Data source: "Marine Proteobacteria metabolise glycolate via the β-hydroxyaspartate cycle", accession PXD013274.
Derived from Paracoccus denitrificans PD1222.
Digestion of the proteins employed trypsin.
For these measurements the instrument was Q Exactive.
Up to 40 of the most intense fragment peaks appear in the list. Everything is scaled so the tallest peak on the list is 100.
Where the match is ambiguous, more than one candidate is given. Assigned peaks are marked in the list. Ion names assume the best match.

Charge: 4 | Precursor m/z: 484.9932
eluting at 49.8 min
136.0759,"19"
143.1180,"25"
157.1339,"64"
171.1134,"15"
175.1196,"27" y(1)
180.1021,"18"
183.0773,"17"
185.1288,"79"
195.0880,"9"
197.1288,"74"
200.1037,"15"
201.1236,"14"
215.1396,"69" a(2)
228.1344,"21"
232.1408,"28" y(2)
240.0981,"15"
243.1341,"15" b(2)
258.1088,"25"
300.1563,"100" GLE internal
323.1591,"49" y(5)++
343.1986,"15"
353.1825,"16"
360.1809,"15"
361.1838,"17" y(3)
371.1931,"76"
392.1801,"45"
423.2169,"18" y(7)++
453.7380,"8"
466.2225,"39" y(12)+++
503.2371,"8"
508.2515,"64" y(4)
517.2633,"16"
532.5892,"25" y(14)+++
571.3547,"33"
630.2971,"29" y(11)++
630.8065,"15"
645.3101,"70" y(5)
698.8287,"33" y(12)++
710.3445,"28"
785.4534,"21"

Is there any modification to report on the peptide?
No modifications to list.

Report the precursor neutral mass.
1935.944 Da; that is (m/z − 1.00728) times 4.

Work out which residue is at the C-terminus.
The residue is arginine (R).

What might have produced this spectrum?
  EIVAQHGLEDTVHFEGR (confidence 99%)